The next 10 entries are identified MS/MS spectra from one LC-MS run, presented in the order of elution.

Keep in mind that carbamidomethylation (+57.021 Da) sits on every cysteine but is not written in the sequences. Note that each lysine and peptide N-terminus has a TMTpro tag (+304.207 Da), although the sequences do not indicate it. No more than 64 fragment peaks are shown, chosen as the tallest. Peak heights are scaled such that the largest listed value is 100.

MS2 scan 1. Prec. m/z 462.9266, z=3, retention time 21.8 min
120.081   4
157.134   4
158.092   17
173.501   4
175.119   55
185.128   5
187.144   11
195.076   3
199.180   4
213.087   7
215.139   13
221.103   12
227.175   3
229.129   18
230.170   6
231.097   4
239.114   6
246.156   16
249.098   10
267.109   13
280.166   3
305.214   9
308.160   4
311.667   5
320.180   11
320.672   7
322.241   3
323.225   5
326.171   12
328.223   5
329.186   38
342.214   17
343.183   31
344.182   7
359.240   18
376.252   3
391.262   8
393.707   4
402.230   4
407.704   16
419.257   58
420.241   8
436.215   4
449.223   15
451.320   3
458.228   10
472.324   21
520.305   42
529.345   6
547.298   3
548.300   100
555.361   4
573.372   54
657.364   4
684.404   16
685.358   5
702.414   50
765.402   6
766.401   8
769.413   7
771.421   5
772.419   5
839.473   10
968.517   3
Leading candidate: NEHETLLAR (99%)
Matched intensity: 81% | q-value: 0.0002 | Measured neutral mass: 1385.758 Da
Peak annotations: 548.300 -> b2, 419.257 -> b1, 175.119 -> y1, 573.372 -> y5, 702.414 -> y6, 520.305 -> a2, 343.183 -> b3++, 472.324 -> y4, 359.240 -> y3, 229.129 -> y2-NH3, 158.092 -> y1-NH3, 342.214 -> y3-NH3, 684.404 -> y6-H2O, 246.156 -> y2, 407.704 -> b4++, 449.223 -> b5-H2O++, 267.109 -> internal EH, 215.139 -> internal TL, 326.171 -> internal ETL-H2O, 187.144 -> internal TL-CO, 839.473 -> y7, 458.228 -> b5++, 249.098 -> internal EH-H2O, 305.214 -> cleaved tag, 420.241 -> y7++, 391.262 -> a1, 213.087 -> internal ET-H2O, 344.182 -> internal ETL, 239.114 -> internal EH-CO, 185.128 -> internal LA, 685.358 -> b3, 328.223 -> internal TLL, 199.180 -> internal LL-CO, 157.134 -> internal LA-CO, 555.361 -> y5-H2O, 657.364 -> a3, 231.097 -> internal ET, 227.175 -> internal LL, 968.517 -> y8

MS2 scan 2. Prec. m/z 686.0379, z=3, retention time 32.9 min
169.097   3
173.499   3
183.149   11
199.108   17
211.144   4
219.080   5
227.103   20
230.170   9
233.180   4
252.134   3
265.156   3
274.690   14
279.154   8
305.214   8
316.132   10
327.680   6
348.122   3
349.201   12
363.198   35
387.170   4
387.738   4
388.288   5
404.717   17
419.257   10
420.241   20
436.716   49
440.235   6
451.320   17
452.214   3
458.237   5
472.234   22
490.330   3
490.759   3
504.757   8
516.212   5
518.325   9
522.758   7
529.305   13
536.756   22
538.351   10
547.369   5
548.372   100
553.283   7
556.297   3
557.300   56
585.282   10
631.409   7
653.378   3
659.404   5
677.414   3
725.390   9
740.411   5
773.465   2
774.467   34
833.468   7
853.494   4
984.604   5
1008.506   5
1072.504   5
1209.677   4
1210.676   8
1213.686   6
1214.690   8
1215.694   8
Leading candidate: DHPAM[Oxidation]AEPLPEPK (99%)
Matched intensity: 73% | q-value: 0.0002 | Measured neutral mass: 2055.092 Da
Peak annotations: 548.372 -> y2, 557.300 -> b2, 436.716 -> b5++, 363.198 -> b4++, 774.467 -> y4, 472.234 -> b6++, 536.756 -> b7++, 420.241 -> b1, 227.103 -> internal EP, 199.108 -> internal EP-CO, 451.320 -> y1, 274.690 -> y2++, 529.305 -> a2, 183.149 -> internal PL-CO, 585.282 -> b8++, 316.132 -> internal PAM[Oxidation], 725.390 -> b4, 279.154 -> b2++, 305.214 -> cleaved tag, 327.680 -> b3++, 984.604 -> y6, 516.212 -> internal PAM[Oxidation]AE, 659.404 -> y3-H2O, 1008.506 -> b7-CH4SO, 219.080 -> internal AM[Oxidation], 1072.504 -> b7, 211.144 -> internal PL, 387.170 -> internal PAM[Oxidation]A, 387.738 -> y4++, 677.414 -> y3, 348.122 -> internal M[Oxidation]AE, 169.097 -> internal PA

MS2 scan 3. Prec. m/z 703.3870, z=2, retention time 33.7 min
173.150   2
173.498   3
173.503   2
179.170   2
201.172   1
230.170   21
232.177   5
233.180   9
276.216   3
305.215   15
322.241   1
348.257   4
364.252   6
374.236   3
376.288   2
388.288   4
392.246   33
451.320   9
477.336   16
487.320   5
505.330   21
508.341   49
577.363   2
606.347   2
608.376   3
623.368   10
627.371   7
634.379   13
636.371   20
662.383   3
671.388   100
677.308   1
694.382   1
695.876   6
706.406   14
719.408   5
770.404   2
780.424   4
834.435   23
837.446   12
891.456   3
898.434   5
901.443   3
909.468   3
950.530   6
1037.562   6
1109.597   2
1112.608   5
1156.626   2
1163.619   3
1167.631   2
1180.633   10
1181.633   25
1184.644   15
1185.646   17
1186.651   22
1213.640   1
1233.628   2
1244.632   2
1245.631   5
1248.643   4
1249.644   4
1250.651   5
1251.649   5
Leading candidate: SIMM[Oxidation]DGK (99%)
Matched intensity: 60% | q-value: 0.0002 | Measured neutral mass: 1404.759 Da
Peak annotations: 671.388 -> p-CH4SO++, 508.341 -> y2, 392.246 -> b1, 834.435 -> b5-CH4SO, 505.330 -> b2, 636.371 -> b3, 477.336 -> a2, 305.215 -> cleaved tag, 706.406 -> y4-CH4SO, 837.446 -> y5-CH4SO, 623.368 -> y3, 451.320 -> y1, 364.252 -> a1, 950.530 -> y6-CH4SO, 719.408 -> b4-CH4SO, 898.434 -> b5, 487.320 -> b2-H2O, 608.376 -> a3, 891.456 -> b6-CH4SO, 901.443 -> y5, 606.347 -> y3-NH3, 770.404 -> y4, 694.382 -> p-H2O++

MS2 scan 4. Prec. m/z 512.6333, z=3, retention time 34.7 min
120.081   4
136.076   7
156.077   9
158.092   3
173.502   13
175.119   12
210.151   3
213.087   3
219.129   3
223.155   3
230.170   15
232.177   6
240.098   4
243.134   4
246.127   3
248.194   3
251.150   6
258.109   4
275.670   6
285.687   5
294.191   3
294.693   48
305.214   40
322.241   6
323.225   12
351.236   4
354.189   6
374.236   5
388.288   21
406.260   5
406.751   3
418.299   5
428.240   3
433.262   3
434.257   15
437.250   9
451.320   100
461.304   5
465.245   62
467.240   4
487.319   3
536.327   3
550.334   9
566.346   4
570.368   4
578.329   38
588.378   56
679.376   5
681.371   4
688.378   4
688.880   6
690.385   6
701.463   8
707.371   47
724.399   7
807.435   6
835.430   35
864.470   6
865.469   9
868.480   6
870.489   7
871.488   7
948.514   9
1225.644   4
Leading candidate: CIEQLHK (99%)
Matched intensity: 66% | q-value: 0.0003 | Measured neutral mass: 1534.878 Da
Peak annotations: 451.320 -> y1, 465.245 -> b1, 588.378 -> y2, 294.693 -> y2++, 707.371 -> b3, 305.214 -> cleaved tag, 578.329 -> b2, 835.430 -> b4, 437.250 -> a1, 550.334 -> a2, 948.514 -> b5, 701.463 -> y3, 807.435 -> a4, 251.150 -> internal LH, 679.376 -> a3, 243.134 -> internal IE, 240.098 -> internal EQ-H2O, 258.109 -> internal EQ, 570.368 -> y2-H2O, 351.236 -> y3++, 223.155 -> internal LH-CO, 536.327 -> y6++, 406.751 -> y4-NH3++

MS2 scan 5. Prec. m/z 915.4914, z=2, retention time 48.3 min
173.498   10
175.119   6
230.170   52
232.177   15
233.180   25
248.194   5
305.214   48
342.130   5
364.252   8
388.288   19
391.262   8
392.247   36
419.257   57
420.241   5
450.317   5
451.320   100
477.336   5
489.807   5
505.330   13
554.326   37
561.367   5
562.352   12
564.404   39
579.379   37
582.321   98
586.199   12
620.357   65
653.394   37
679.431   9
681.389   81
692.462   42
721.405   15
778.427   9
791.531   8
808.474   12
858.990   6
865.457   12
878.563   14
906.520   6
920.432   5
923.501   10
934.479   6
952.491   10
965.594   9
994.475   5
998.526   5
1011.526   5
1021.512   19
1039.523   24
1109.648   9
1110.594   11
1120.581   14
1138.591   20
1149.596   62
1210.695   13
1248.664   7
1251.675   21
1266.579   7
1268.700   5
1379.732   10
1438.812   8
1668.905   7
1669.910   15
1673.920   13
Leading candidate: NYVPEDEDLK (99%)
Matched intensity: 48% | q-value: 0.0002 | Measured neutral mass: 1828.968 Da
Peak annotations: 451.320 -> y1, 582.321 -> b2, 681.389 -> b3, 1149.596 -> y7, 419.257 -> b1, 305.214 -> cleaved tag, 564.404 -> y2, 554.326 -> a2, 653.394 -> a3, 808.474 -> y4, 586.199 -> internal PEDED, 923.501 -> y5, 679.431 -> y3, 391.262 -> a1, 1248.664 -> y8, 1266.579 -> b8, 342.130 -> internal PED
Apparently also in the isolation window: SLDTGSSSVLQK [z=2] - 505.330 -> b2, 579.379 -> y2, 620.357 -> b3, 692.462 -> y3, 721.405 -> b4, 778.427 -> b5, 791.531 -> y4, 865.457 -> b6, 878.563 -> y5, 952.491 -> b7, 965.594 -> y6, 1039.523 -> b8, 1109.648 -> y8, 1138.591 -> b9, 1210.695 -> y9, 1251.675 -> b10, 1379.732 -> b11, 1438.812 -> y11

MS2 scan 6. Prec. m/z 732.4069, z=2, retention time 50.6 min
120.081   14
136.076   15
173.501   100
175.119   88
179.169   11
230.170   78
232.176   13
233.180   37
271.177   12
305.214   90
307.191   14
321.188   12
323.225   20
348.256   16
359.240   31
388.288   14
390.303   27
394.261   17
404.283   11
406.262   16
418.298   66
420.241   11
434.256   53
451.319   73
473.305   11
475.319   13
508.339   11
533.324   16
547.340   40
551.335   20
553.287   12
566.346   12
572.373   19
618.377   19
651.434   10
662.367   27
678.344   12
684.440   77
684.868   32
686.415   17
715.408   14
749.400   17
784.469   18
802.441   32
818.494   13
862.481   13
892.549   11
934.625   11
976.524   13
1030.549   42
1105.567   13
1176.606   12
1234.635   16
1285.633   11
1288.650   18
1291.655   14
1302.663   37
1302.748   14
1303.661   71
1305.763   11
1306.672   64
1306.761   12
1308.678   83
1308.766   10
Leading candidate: EVESLNEALR (99%)
Matched intensity: 28% | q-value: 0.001 | Measured neutral mass: 1462.799 Da
Peak annotations: 305.214 -> cleaved tag, 175.119 -> y1, 434.256 -> b1, 1030.549 -> y9, 802.441 -> y7, 359.240 -> y3, 662.367 -> b3, 749.400 -> b4, 533.324 -> b2, 406.262 -> a1, 715.408 -> y6, 976.524 -> b6, 862.481 -> b5, 1105.567 -> b7, 271.177 -> y2-NH3, 1176.606 -> b8

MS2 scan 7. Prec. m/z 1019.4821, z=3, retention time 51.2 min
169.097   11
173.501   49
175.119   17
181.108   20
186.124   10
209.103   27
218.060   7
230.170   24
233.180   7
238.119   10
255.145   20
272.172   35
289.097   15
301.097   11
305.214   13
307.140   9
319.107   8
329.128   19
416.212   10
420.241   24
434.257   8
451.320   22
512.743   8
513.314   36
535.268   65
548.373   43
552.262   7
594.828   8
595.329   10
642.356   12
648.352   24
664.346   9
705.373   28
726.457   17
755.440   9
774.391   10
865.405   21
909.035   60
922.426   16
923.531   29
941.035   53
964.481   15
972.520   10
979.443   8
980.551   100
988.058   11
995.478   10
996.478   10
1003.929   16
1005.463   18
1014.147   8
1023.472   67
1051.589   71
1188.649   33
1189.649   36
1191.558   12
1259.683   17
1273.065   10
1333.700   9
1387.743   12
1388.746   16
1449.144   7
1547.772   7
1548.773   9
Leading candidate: DDIGCGTPACSACGAAHAGPALELQPR (99%)
Matched intensity: 67% | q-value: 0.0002 | Measured neutral mass: 3055.424 Da
Peak annotations: 980.551 -> y9, 1051.589 -> y10, 1023.472 -> b7, 535.268 -> b2, 513.314 -> y4, 1189.649 -> y11 M+1, 272.172 -> y2, 1188.649 -> y11, 923.531 -> y8, 705.373 -> b4, 209.103 -> internal AH, 420.241 -> b1, 648.352 -> b3, 865.405 -> b5, 255.145 -> y2-NH3, 181.108 -> internal AH-CO, 329.128 -> internal PAC, 1005.463 -> b7-H2O, 175.119 -> y1, 1259.683 -> y12, 922.426 -> b6, 1388.746 -> y14 M+1, 289.097 -> internal ACG, 305.214 -> cleaved tag, 1387.743 -> y14, 642.356 -> y5, 1191.558 -> b9, 169.097 -> internal PA, 301.097 -> internal CGT-H2O, 595.329 -> y11++ M+1, 996.478 -> a7 M+1, 995.478 -> a7, 774.391 -> y15++, 755.440 -> y6, 1548.773 -> y15 M+1, 319.107 -> internal CGT, 594.828 -> y11++, 218.060 -> internal GC, 1547.772 -> y15

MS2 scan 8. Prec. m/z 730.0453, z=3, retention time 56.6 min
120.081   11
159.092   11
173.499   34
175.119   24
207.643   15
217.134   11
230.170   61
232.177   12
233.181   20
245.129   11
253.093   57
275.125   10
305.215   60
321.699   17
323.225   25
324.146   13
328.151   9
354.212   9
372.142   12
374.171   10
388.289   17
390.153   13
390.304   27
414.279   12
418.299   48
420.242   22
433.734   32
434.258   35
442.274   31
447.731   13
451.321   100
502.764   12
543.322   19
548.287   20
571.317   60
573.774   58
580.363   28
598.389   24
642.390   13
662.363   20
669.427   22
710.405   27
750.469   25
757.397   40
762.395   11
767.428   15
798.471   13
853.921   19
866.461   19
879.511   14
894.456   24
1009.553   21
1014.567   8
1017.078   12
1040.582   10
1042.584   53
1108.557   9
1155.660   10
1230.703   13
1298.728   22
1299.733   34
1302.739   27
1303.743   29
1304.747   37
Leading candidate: EHWHHDPFEAFK (99%)
Matched intensity: 38% | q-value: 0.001 | Measured neutral mass: 2187.114 Da
Peak annotations: 451.321 -> y1, 571.317 -> b2, 305.215 -> cleaved tag, 573.774 -> b6++, 1042.584 -> y6, 757.397 -> b3, 434.258 -> b1, 598.389 -> y2, 894.456 -> b4, 669.427 -> y3, 866.461 -> a4, 543.322 -> a2, 447.731 -> b4++, 798.471 -> y4, 390.153 -> internal HHD, 120.081 -> Imm-F, 159.092 -> Imm-W, 374.171 -> internal PFE

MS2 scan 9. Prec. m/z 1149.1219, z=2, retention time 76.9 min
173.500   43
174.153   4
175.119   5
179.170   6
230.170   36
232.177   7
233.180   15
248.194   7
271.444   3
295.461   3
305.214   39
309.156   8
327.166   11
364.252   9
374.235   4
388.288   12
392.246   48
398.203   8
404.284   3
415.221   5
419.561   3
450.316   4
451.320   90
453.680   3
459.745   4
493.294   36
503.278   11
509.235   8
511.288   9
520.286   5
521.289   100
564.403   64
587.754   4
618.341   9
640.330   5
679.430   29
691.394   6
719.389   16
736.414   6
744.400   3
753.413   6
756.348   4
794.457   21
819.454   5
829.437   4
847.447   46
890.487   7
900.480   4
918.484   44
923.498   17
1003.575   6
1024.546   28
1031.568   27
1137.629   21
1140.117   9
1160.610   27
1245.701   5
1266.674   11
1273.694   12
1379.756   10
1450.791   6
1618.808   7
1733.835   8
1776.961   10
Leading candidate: SEPTQALELTEDDIK (99%)
Matched intensity: 80% | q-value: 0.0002 | Measured neutral mass: 2296.229 Da
Peak annotations: 521.289 -> b2, 451.320 -> y1, 564.403 -> y2, 392.246 -> b1, 847.447 -> b5, 918.484 -> b6, 305.214 -> cleaved tag, 493.294 -> a2, 679.430 -> y3, 1024.546 -> y6, 1160.610 -> b8, 1031.568 -> b7, 794.457 -> y4, 1137.629 -> y7, 923.498 -> y5, 719.389 -> b4, 1273.694 -> b9, 327.166 -> internal PTQ, 503.278 -> b2-H2O, 1266.674 -> y8, 1379.756 -> y9, 1776.961 -> y13, 364.252 -> a1, 511.288 -> internal PTQAL, 1140.117 -> p-H2O++, 618.341 -> b3, 309.156 -> internal PTQ-H2O, 1733.835 -> b13, 398.203 -> internal PTQA, 890.487 -> a6, 1618.808 -> b12, 691.394 -> a4, 1450.791 -> y10, 1003.575 -> a7, 819.454 -> a5, 1245.701 -> a9, 640.330 -> internal PTQALE, 829.437 -> b5-H2O, 900.480 -> b6-H2O

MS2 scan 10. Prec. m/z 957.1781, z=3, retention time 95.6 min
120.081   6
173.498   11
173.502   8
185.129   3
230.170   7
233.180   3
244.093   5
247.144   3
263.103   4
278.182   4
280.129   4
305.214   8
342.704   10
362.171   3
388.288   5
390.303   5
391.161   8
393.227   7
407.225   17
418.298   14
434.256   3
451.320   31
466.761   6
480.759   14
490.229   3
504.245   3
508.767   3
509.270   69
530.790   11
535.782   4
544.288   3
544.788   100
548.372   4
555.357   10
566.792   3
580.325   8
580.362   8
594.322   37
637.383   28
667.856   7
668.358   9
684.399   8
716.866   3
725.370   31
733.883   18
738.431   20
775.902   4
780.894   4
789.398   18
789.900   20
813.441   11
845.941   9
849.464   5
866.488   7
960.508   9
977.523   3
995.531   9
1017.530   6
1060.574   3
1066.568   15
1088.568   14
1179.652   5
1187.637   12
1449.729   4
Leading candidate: IHEEFGAVFDQLIAEQTGEK (99%)
Matched intensity: 85% | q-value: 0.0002 | Measured neutral mass: 2868.512 Da
Peak annotations: 544.788 -> b7++, 509.270 -> b6++, 594.322 -> b8++, 451.320 -> y1, 725.370 -> b10++, 637.383 -> y3, 789.900 -> b11++ M+1, 738.431 -> y4, 789.398 -> b11++, 407.225 -> b4++, 1066.568 -> y7, 480.759 -> b5++, 418.298 -> b1, 1088.568 -> b7, 1187.637 -> b8, 813.441 -> b4, 342.704 -> b3++, 555.357 -> b2, 668.358 -> b9++ M+1, 995.531 -> y6, 960.508 -> b5, 845.941 -> b12++, 580.362 -> y2, 305.214 -> cleaved tag, 684.399 -> b3, 391.161 -> internal FDQ, 667.856 -> b9++, 866.488 -> y5, 1017.530 -> b6, 120.081 -> Imm-F, 849.464 -> y5-NH3, 1179.652 -> y8, 390.303 -> a1, 244.093 -> internal DQ, 278.182 -> b2++, 263.103 -> internal FD, 535.782 -> b7-H2O++, 1449.729 -> b10, 504.245 -> internal FDQL, 977.523 -> y6-H2O, 247.144 -> internal VF, 362.171 -> internal VFD, 1060.574 -> a7, 490.229 -> internal VFDQ, 185.129 -> internal IA

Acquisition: The sample under study is from Rattus norvegicus. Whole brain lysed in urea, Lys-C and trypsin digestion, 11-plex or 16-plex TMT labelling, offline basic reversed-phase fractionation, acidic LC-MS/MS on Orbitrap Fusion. The sample: material: whole brain. The protease used was trypsin. Run on Orbitrap Fusion, fragmented with HCD.